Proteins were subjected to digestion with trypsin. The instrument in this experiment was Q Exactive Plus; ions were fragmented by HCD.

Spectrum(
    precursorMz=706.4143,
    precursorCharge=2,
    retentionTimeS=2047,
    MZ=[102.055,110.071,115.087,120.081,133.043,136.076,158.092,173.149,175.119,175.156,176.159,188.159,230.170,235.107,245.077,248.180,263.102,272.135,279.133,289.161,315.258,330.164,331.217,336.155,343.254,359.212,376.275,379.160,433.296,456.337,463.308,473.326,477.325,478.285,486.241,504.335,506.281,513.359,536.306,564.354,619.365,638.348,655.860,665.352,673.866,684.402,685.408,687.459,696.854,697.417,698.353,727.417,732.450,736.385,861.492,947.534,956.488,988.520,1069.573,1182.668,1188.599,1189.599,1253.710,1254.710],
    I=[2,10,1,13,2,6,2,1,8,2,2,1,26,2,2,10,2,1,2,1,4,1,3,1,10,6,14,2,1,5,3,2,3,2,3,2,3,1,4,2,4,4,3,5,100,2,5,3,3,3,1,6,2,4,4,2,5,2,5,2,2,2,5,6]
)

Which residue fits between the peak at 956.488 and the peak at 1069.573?
For a gap of 113.085, the match is leucine or isoleucine (L/I), with residue mass 113.084.

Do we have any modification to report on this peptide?
Yes. Present: a TMT 6/10/11-plex tag on the N-terminus and a TMT 6/10/11-plex tag on K9.

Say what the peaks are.
376.275 = y1 | 463.308 = y2 | 564.354 = y3 | 727.417 = y4 | 956.488 = y7 | 1069.573 = y8 | 343.254 = b1 | 456.337 = b2 | 513.359 = b3 | 685.408 = b5 | 315.258 = a1 | 136.076 = Imm-Y | 230.170 = tag ion

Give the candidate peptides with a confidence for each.
1) [TMT6plex]-LLGGDYTSK[TMT6plex] - 99%

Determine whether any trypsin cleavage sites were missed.
No missed cleavages.

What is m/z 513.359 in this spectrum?
The peak at m/z 513.359 is the ion b3, which here means the first 3 residues (LLG), charge 1+.

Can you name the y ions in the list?
y1, y2, y3, y4, y7 and y8.